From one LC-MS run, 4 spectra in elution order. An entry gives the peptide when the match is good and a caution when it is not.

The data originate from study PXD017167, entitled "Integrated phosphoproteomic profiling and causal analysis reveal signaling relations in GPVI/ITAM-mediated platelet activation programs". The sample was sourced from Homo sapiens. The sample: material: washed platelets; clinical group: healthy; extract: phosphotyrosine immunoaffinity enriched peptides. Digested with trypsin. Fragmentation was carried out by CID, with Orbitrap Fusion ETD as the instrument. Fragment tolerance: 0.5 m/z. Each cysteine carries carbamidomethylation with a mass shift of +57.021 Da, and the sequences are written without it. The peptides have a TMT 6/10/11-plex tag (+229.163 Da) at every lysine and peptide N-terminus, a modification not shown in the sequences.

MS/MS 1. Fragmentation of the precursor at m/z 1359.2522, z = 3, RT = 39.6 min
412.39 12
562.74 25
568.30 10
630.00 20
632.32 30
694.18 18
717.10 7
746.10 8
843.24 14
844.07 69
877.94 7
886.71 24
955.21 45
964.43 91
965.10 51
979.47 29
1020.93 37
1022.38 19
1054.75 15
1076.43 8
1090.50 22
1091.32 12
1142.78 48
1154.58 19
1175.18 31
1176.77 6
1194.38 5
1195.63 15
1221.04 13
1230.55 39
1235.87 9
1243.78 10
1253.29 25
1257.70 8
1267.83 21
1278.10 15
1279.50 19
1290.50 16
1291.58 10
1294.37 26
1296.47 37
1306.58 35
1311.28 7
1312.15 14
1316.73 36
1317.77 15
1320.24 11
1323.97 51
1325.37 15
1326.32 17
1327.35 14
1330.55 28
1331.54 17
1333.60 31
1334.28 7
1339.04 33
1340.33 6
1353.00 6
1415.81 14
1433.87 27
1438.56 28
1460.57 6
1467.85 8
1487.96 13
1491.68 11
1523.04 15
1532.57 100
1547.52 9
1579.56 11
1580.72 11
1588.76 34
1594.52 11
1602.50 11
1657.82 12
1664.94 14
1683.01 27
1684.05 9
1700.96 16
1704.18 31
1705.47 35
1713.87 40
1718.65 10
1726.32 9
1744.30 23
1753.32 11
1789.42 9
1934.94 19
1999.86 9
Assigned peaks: -
Shortlist: no confident match

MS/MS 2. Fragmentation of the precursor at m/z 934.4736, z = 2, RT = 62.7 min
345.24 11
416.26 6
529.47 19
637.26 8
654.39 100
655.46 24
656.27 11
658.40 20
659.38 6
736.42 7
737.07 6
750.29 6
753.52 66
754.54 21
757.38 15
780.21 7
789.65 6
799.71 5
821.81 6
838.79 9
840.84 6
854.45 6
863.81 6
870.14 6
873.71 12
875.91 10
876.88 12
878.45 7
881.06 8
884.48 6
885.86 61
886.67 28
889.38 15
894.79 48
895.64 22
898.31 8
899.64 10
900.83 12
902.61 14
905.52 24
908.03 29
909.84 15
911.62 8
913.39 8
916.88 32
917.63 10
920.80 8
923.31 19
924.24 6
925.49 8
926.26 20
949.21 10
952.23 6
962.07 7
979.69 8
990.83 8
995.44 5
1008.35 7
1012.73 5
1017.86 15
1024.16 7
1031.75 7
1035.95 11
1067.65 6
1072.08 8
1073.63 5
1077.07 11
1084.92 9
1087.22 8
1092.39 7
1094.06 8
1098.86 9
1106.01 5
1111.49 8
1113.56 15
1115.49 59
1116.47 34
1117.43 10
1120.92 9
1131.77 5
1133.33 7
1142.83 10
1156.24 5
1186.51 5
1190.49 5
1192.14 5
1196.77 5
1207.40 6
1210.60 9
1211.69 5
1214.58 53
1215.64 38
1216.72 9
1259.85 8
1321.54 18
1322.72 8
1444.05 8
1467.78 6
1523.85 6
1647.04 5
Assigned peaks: y6 = 654.39, y7 +V = 753.52, y9 +Y(+79.97)D = 1111.49, y10 +V = 1210.60, y13 +ALE = 1523.85, b1 +D = 345.24, b2 +A = 416.26, b3 +L = 529.47, b4 +E = 658.40, b5 +V = 757.38, b7 +Y(+79.97)D = 1115.49, b8 +V = 1214.58, y7-NH3 = 736.42, p-H2O++ = 925.49, y6 M+1 = 655.46, b4 M+1 = 659.38, y7 M+1 = 754.54, b7 M+1 = 1116.47, y10 M+1 = 1211.69, b8 M+1 = 1215.64
Shortlist: {"DALEVY(+79.97)DVPPTALR": "80%"}

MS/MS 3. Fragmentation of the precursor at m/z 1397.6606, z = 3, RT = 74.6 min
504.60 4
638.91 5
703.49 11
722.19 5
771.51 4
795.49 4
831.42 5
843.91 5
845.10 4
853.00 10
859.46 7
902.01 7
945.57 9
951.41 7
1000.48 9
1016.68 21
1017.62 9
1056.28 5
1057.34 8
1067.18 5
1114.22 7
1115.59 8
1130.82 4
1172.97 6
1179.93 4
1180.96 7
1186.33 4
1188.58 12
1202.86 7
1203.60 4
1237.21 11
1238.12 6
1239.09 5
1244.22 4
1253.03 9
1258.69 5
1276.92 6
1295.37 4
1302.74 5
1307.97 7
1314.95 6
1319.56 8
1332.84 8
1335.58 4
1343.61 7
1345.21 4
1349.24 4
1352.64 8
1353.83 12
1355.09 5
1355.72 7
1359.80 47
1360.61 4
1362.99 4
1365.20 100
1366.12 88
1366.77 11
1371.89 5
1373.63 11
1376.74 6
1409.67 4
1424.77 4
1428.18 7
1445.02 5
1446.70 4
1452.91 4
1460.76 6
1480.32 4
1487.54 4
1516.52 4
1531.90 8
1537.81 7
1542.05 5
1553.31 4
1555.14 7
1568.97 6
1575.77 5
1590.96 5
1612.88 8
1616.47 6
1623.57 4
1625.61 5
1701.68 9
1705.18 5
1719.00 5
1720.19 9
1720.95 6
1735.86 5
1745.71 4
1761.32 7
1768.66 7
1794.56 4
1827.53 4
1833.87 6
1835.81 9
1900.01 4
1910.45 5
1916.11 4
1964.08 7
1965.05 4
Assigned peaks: y4 = 703.49, y6 +LE = 945.57, y8 +VA = 1115.59, y11 +EES = 1460.76, y13 +EE = 1719.00, y14 +D = 1833.87, y21++ = 1349.24, y28++ = 1701.68, b16 = 1835.81, b21++ = 1237.21, y19-H3PO4++ = 1186.33, b6-H2O = 771.51, b15-H2O++ = 853.00, b20-H3PO4++ = 1130.82, b22-H3PO4++ = 1253.03, a12 = 1352.64, y7 or b18-H3PO4++ = 1016.68, p-H3PO4+++ = 1365.20
Shortlist: {"ATSRGSNSGMDSNIDLT(+79.97)IVEDEEEESVALEQAQK": "35%", "ATSRGSNS(+79.97)GMDSNIDLTIVEDEEEESVALEQAQK": "15%", "AT(+79.97)SRGSNSGMDSNIDLTIVEDEEEESVALEQAQK": "10%", "ATSRGS(+79.97)NSGMDSNIDLTIVEDEEEESVALEQAQK": "10%"}
The fragments leave the site open.

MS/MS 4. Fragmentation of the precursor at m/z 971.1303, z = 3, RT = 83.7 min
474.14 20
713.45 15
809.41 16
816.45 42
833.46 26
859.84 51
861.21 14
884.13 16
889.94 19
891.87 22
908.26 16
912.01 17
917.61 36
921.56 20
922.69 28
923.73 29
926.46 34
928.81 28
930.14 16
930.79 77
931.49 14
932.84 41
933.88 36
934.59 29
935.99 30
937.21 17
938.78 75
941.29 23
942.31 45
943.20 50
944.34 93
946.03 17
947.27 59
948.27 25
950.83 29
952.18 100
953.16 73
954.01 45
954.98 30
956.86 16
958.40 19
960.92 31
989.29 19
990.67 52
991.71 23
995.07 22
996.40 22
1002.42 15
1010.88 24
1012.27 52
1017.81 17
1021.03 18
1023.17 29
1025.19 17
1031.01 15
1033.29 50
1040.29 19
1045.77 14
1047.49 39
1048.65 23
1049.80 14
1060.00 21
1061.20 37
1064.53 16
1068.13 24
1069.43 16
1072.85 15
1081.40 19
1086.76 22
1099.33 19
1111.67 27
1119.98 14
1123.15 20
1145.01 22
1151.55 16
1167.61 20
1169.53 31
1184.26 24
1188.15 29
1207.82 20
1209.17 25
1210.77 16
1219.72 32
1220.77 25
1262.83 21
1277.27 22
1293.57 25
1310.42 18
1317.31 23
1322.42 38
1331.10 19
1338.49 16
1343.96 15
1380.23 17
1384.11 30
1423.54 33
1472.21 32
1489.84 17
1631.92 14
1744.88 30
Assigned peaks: -
Shortlist: unassigned